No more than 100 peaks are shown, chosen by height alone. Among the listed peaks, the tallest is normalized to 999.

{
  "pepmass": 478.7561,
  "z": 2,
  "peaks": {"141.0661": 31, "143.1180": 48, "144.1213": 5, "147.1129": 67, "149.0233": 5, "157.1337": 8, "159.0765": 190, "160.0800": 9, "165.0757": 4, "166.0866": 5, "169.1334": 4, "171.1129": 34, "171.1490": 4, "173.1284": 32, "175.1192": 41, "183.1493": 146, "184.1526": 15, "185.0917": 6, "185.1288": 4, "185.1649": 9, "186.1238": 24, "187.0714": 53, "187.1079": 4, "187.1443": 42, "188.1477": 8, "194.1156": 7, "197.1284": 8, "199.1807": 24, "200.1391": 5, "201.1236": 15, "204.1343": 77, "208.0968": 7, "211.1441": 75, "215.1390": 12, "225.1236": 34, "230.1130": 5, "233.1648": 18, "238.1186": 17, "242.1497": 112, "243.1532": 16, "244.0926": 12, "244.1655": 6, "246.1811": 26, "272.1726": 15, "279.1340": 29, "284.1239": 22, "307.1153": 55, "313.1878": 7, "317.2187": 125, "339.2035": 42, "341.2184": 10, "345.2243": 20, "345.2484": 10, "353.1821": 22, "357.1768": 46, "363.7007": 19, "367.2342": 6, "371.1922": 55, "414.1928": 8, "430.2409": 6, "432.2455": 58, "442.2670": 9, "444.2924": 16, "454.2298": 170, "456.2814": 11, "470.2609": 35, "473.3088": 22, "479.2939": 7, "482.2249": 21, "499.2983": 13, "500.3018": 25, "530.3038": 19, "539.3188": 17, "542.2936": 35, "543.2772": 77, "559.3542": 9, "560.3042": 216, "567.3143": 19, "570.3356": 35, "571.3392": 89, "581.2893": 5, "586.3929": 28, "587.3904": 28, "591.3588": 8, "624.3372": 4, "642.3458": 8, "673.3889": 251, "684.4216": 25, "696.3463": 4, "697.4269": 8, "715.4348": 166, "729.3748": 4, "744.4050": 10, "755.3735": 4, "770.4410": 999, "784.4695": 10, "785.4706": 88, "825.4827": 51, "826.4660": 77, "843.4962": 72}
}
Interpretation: DAPLQDIGK
Certainty: 99%
Lower-ranked matches: nothing close
Molecular formula: C41H69N11O15 | Error: +0.2 ppm | Explained intensity: 66% | Bonds covered: 7 of 8 | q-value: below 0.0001 | Protein: RNA-binding protein NOB1 (Nob1, Q8BW10) | Species: Mus musculus
Peak labels:
- int. IG-CO, 143.12
- int. IG-CO M+1, 144.12
- y1, 147.11
- a2, 159.08
- a2 M+1, 160.08
- int. IG, 171.11
- int. PL-CO, 183.15
- int. PL-CO M+1, 184.15
- y2-H2O, 186.12
- b2, 187.07
- y2-NH3, 187.11
- y2, 204.13
- int. PL, 211.14
- int. LQ, 242.15
- int. LQ M+1, 243.15
- int. QD, 244.09
- b3, 284.12
- y3, 317.22
- int. PLQ, 339.20
- int. LQD, 357.18
- y4, 432.25
- int. PLQD, 454.23
- int. LQDI, 470.26
- y5-H2O, 542.29
- y5-NH3, 543.28
- y5, 560.30
- int. PLQDI, 567.31
- int. PLQDIG, 624.34
- y6, 673.39
- y7, 770.44

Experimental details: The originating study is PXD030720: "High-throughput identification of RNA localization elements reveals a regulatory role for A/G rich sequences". The sample comes from Mus musculus. Sample conditions: material: RNA pull-down eluate from differentiated neuronal cell lysate; extract: desthiobiotinylated RNA affinity purification. Enzymatic digestion was performed using trypsin. Analysis was carried out on Q Exactive HF. Fragment peaks have been charge-reduced to 1+ wherever their charge could be determined.